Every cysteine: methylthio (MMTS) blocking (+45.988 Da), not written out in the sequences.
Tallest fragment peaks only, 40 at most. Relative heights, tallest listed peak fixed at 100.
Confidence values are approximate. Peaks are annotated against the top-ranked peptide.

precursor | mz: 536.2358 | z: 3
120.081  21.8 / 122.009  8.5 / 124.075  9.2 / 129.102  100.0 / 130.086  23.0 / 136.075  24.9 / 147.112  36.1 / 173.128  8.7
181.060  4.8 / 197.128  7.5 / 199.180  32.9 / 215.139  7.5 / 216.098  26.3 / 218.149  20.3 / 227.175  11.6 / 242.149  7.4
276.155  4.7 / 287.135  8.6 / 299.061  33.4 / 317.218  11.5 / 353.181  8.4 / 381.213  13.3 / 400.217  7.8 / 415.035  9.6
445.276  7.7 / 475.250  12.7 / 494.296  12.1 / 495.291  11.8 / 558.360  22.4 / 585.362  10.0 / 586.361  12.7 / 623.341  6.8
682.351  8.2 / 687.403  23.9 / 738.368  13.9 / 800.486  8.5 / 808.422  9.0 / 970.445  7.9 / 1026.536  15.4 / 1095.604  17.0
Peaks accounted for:
120.08,Imm-F
122.01,a1
129.10,y1-18
130.09,y1-17
136.08,Imm-Y
147.11,y1
218.15,y2
381.21,y3
494.30,y4
623.34,y5
738.37,y6
970.45,y8
Top hit: CPDKFTMDELYAK
Probability: 0.99
Alternatives: none close
Monoisotopic mass: 1605.6877 Da
Precursor mass error: -1.3 ppm
Matched intensity: 45%
Backbone bonds with an ion: 7 of 12
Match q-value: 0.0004
Protein: Peptidyl-tRNA hydrolase 2 (PTH2, P34222)
Residues: 149-161
Taxon: Saccharomyces cerevisiae
Precursor neutral mass: 1605.686 Da

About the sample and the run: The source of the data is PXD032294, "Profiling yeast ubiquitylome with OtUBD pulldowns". organism=Saccharomyces cerevisiae. Sample details: material: whole cell lysate, affinity pulldown eluate; medium: YPD; time: mid-exponential phase. The peptides come from proteins digested with trypsin. The experiment used Q Exactive as its mass spectrometer.